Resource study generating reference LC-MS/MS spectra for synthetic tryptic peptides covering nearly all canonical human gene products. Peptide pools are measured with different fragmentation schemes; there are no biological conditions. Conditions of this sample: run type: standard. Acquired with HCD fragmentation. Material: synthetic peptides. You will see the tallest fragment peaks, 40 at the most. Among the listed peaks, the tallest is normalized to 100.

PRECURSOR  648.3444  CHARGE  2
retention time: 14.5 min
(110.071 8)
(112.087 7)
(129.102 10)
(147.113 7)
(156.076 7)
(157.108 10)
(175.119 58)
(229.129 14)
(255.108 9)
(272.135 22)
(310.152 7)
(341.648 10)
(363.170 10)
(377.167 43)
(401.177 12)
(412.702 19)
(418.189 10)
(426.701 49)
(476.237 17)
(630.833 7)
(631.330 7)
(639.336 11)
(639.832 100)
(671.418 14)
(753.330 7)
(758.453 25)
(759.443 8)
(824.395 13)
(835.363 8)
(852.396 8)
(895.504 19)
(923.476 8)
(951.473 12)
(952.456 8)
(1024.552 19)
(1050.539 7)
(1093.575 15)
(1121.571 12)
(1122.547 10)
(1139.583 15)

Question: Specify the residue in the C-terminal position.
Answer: Arginine (R).

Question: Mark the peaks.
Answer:
175.12	y1
671.42	y7
758.45	y8
895.50	y9
1024.55	y10
1139.58	y11
272.14	b2
401.18	b3
341.65	b6++
753.33	b7
377.17	b7++
852.40	b8
426.70	b8++
951.47	b9
476.24	b9++
1050.54	b10
1121.57	b11
157.11	y1-H2O
229.13	y2-NH3
1122.55	y11-NH3
255.11	b2-NH3
835.36	b8-NH3
418.19	b8-NH3++
923.48	a9
1093.58	a11
639.34	p-H2O++
639.83	p-NH3++
110.07	imm. H
112.09	imm. R-NH3

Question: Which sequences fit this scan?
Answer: RDEHSGAVVVAR (very strong, 99%)

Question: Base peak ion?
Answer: The peak at m/z 639.832 is assigned to p-NH3++, which represents the whole peptide after loss of ammonia.